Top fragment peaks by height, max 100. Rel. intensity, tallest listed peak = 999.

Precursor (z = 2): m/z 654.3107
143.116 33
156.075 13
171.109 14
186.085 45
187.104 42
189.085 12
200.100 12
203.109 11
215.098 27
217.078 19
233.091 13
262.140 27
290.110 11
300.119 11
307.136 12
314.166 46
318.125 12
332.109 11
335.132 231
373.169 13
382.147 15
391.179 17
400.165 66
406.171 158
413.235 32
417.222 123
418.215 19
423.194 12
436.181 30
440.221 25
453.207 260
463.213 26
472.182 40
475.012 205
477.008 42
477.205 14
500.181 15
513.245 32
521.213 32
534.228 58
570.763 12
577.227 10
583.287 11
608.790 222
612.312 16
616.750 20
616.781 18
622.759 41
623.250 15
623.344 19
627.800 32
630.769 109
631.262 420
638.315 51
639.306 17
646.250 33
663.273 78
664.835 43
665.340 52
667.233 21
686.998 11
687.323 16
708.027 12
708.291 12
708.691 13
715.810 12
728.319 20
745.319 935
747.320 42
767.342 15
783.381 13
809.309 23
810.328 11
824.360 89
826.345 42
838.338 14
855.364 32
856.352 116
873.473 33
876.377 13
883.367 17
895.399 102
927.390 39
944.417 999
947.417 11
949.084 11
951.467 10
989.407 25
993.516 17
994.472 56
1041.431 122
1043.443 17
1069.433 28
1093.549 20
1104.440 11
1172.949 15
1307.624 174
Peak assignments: 767.34 is y7 | 824.36 is y8 | 895.40 is y9 | 994.47 is y10 | 1093.55 is y11 | 215.10 is b2 | 314.17 is b3 | 413.24 is b4 | 1307.62 is prec
Best candidate: DVVVAGGTESMSR
P(correct): 90%
Next best: none in contention
Modifications: none
Chemical formula: C52H90N16O21S
Error: -9.1 ppm
Share of listed intensity explained: 9%
Backbone bonds with an ion: 5 of 12
Species: Cuniculiplasma divulgatum
Observed mass: 1306.607 Da

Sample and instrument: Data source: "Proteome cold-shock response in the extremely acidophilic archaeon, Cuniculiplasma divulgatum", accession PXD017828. Taxonomy: Cuniculiplasma divulgatum. Digestion protease: trypsin.